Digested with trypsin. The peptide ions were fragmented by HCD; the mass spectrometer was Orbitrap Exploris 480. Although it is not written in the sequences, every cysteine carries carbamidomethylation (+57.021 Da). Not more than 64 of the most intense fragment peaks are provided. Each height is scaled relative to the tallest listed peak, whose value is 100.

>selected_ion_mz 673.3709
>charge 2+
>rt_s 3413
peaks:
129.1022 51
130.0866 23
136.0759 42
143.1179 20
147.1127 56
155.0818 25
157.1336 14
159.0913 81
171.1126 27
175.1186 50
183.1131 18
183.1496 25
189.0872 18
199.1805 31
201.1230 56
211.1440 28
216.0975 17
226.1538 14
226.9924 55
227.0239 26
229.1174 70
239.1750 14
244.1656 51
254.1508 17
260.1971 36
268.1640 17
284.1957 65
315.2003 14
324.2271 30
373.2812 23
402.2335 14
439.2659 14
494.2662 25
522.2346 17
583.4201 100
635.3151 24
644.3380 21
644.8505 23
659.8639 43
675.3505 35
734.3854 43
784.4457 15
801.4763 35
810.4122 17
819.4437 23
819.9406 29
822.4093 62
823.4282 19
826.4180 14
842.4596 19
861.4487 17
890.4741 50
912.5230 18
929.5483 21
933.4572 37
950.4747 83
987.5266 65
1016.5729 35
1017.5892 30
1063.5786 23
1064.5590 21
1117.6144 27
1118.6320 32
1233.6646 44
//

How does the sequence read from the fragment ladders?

With a charge of 2+, the precursor at m/z 673.3709 amounts to 1344.727 Da as a neutral molecule.

y-ion ladder, read starting at the C-terminus, from H2O plus a proton (19.018):
y1 147.1127: +128.0949 = K
y2 260.1971: +113.0844 = L/I
y3 373.2812: +113.0841 = L/I
y5 583.4201: +210.1389 = a mass that would fit L/I + P
y(n) 801.4763: +218.0562 = a mass that would fit A + M(+15.99), or M + S
y(n) 929.5483: +128.0720 = Q
y(n) 1016.5729: +87.0246 = S
y(n) 1117.6144: +101.0415 = T
Taking the last y ion from MH+ leaves 228.12 = a mass that would fit D + L/I, or E + V

That gives <gap 228.12>TSQ<gap 218.0562><gap 210.1389>LLK; these steps do not settle the rest. Read L as L or I.

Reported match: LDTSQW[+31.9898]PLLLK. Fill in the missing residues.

228.12 = LD (calculated 228.111)
218.0562 = W[+31.9898] (calculated 218.069)
210.1389 = PL (calculated 210.137)
Its calculated mass is 1344.729 Da, and the precursor gives 1344.727.

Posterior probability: 0.90
Fragment matches: 129.1022 is y1-18; 130.0866 is y1-17; 147.1127 is y1; 159.0913 is Imm-W; 201.1230 is a2; 229.1174 is b2; 260.1971 is y2; 324.2271 is internal PLL; 373.2812 is y3; 583.4201 is y5; 784.4457 is y6-17; 801.4763 is y6; 912.5230 is y7-17; 929.5483 is y7; 1016.5729 is y8; 1117.6144 is y9